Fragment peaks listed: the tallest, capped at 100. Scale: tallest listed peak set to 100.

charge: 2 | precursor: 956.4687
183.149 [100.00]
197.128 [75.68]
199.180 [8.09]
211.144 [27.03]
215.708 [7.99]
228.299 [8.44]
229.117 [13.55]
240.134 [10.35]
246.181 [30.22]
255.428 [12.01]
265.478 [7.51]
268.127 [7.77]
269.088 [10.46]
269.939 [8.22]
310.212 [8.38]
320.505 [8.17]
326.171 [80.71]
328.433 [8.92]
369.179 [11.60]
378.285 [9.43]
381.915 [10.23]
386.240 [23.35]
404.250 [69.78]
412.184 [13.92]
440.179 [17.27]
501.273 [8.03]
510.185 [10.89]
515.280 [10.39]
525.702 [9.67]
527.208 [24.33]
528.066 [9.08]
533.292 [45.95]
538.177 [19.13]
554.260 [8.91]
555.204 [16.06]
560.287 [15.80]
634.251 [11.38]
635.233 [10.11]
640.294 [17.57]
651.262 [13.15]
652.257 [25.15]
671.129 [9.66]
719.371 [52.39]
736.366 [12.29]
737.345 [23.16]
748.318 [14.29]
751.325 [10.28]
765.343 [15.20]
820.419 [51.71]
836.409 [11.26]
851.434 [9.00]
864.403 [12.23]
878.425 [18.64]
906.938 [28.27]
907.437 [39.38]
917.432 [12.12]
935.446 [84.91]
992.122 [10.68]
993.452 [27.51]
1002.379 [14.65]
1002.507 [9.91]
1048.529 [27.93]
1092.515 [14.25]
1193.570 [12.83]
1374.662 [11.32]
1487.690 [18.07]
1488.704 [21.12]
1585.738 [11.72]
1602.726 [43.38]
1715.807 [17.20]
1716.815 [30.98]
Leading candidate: VPLDN[-17.0265]NDLIDTWEGTVK [outside chance]; else VPLDNN[-17.0265]DLIDTWEGTVK [outside chance]
The fragments leave the site open.
Interpreted peaks, assuming the first: 183.15 [internal PL-CO] | 197.13 [b2] | 211.14 [internal PL] | 229.12 [internal LD] | 246.18 [y2] | 310.21 [b3] | 326.17 [internal PLD] | 386.24 [y4-H2O] | 404.25 [y4] | 440.18 [internal LDN[-17.0265]N] | 515.28 [y5-H2O] | 533.29 [y5] | 652.26 [internal PLDN[-17.0265]ND] | 719.37 [y6] | 751.33 [b7] | 820.42 [y7] | 836.41 [a8] | 864.40 [b8] | 906.94 [y16++] | 907.44 [y16++ iso1] | 917.43 [y8-H2O] | 935.45 [y8] | 1048.53 [y9] | 1092.52 [b10] | 1193.57 [b11] | 1487.69 [y13] | 1488.70 [y13 iso1] | 1602.73 [y14] | 1715.81 [y15] | 1716.82 [y15 iso1]

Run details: The sample material stems from Chlorobaculum tepidum TLS. Recorded for this sample: material: whole cell lysate; time: 20 hours post incubation. The sample was digested using trypsin. Peptides were fragmented with HCD.